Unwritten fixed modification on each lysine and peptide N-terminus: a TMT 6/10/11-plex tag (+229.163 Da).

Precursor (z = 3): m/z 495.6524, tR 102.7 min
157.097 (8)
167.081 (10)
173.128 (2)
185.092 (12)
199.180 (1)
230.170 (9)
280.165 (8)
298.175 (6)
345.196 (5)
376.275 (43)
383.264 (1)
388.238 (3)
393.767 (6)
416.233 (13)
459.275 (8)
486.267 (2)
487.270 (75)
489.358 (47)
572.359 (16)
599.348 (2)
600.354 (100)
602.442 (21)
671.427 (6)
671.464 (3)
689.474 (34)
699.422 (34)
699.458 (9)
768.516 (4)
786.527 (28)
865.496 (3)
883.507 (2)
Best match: DAALVPSLLK
Certainty: 0.99
Mods: only the fixed ones
Formula: C63[13C]8H123N13[15N]2O18
Calculated mass: 1483.9380 Da
Error: -1.7 ppm
Intensity explained: 97%
Source protein: dynamin GTPase (Drp1, Q8IHG0)
Position in protein: 503-512
Species: Drosophila melanogaster
Precursor neutral mass: 1483.935 Da
Stretches of unproven order: none
Peak labels: internal PS-CO = 157.097 | internal PS-H2O = 167.081 | internal PS = 185.092 | tag ion = 230.170 | internal PSL-H2O = 280.165 | internal PSL = 298.175 | b1 = 345.196 | y1 = 376.275 | a2 = 388.238 | y5^2 = 393.767 | b2 = 416.233 | a3 = 459.275 | b3 = 487.270 | y2 = 489.358 | a4 = 572.359 | b4 = 600.354 | y3 = 602.442 | a5 = 671.427 | y4-H2O = 671.464 | y4 = 689.474 | b5 = 699.422 | y5-H2O = 768.516 | y5 = 786.527 | b7-H2O = 865.496 | b7 = 883.507

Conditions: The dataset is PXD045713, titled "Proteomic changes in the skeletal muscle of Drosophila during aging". Taxon: Drosophila melanogaster. Sample details: run type: fraction series; strain: w1118; material: thorax (skeletal muscle), male; mixed conditions: age 1 week and 8 weeks; fraction: 2. Digestion was done with trypsin. Instrument: Orbitrap Fusion, HCD.